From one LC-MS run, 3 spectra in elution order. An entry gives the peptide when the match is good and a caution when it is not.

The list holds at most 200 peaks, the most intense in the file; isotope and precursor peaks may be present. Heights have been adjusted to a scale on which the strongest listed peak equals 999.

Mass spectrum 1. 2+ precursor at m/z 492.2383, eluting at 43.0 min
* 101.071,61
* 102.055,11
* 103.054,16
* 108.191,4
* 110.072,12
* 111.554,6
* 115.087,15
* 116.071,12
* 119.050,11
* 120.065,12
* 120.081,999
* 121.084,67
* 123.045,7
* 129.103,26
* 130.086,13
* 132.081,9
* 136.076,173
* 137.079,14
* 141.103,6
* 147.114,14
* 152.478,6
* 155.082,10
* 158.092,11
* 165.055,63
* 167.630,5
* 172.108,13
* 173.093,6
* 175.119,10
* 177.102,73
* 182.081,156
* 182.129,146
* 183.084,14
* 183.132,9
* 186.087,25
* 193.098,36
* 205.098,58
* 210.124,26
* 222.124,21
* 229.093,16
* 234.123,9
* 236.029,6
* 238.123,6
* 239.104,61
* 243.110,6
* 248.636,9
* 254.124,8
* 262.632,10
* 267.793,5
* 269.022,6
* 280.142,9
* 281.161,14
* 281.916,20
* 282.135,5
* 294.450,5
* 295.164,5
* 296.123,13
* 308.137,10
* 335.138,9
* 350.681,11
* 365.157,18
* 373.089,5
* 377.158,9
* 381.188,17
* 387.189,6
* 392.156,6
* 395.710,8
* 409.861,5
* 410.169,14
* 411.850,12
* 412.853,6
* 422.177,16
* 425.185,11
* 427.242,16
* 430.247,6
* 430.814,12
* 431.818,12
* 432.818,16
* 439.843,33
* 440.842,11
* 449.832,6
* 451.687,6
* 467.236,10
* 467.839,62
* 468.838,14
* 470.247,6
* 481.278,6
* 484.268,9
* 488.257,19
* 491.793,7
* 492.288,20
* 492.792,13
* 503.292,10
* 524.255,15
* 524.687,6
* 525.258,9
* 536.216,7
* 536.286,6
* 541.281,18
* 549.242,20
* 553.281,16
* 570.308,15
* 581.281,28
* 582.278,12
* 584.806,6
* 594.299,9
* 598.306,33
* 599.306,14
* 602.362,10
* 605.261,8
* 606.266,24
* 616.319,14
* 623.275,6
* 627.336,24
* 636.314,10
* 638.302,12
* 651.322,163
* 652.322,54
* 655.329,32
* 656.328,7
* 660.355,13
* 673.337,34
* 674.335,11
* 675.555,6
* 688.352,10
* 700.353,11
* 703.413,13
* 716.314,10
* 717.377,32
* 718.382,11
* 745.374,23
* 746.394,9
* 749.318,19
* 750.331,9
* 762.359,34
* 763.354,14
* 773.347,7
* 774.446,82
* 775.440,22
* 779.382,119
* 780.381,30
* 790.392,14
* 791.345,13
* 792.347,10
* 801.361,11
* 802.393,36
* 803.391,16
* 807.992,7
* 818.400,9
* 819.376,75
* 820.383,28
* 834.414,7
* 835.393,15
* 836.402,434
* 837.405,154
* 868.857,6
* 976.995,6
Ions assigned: 182.081 -> y1 +Y; 239.104 -> y2 +G; 186.087 -> b3 +GAG; 243.110 -> b4 +G; 470.247 -> b6 +AR; 598.306 -> b8 +GA; 745.374 -> b9 +F; 802.393 -> b10 +G; 581.281 -> b8-17; 101.071 -> a2; 158.092 -> a3; 570.308 -> a8; 717.377 -> a9; 177.102 -> FG-28 internal; 205.098 -> FG internal; 120.081 -> F immonium; 136.076 -> Y immonium; 121.084 -> F immonium 13C; 137.079 -> Y immonium 13C; 183.084 -> y1 13C; 599.306 -> b8 13C; 718.382 -> a9 13C; 803.391 -> b10 13C
Suggested sequence: GAGGARGAFGY, probability 0.40; else FGFRFFY, probability 0.15; else something else, probability 0.45
More than one peptide fits the precursor and some of the fragments.
Observed mass: 982.462 Da

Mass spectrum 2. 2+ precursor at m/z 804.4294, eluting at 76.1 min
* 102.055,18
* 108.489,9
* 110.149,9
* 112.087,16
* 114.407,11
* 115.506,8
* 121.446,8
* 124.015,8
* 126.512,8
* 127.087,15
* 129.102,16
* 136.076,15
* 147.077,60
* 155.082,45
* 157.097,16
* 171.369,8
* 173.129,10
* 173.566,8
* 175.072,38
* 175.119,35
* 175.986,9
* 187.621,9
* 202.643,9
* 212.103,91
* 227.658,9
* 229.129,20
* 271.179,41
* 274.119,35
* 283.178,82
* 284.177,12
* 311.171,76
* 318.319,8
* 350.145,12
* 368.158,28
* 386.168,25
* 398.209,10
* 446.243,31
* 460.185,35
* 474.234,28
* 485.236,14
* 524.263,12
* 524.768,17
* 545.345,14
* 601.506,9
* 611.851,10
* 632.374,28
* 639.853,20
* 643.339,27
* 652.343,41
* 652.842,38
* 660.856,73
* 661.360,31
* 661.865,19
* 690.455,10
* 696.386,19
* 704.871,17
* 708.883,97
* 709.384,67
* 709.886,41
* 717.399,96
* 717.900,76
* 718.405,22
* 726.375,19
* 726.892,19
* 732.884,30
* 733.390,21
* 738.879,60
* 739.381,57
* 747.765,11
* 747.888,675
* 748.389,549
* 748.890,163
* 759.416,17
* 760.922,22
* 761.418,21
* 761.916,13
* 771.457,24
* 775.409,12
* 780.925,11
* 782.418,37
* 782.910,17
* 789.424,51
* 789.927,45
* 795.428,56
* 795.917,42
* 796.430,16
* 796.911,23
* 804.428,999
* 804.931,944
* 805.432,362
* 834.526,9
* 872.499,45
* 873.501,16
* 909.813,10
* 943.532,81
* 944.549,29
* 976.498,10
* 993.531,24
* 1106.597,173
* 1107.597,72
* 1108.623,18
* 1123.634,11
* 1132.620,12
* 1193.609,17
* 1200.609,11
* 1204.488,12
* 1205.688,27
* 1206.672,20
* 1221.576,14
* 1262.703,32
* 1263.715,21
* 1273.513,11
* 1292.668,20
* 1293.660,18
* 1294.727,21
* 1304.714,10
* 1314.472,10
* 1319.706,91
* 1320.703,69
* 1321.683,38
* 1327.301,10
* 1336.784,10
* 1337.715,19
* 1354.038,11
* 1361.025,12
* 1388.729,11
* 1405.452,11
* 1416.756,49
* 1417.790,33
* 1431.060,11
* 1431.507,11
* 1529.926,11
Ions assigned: no ion series assigned
Suggested sequence: unknown
Observed mass: 1606.844 Da

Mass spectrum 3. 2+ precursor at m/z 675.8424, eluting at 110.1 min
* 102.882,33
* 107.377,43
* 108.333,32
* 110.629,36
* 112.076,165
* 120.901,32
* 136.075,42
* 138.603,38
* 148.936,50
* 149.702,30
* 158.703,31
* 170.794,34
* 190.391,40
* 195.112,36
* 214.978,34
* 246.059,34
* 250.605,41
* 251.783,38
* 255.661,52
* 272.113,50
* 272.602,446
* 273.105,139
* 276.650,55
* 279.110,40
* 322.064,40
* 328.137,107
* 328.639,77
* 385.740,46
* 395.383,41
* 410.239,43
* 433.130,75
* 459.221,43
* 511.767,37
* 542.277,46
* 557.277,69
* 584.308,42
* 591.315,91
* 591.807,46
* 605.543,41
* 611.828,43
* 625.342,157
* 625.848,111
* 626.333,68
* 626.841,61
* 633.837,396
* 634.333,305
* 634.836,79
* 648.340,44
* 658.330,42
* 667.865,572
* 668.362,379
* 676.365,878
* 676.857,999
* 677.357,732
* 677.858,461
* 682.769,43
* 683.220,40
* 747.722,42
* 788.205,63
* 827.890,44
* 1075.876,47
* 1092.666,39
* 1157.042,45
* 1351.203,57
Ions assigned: no ion series assigned
Suggested sequence: unidentified
Observed mass: 1349.670 Da

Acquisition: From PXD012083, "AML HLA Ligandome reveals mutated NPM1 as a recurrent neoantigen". Species of origin: Homo sapiens. Conditions of this sample: material: peripheral blood mononuclear cells; clinical group: acute myeloid leukemia; extract: HLA-bound peptides (immunoprecipitation). The peptides under study were measured in the absence of a protease digestion step. Ion dissociation was performed by HCD.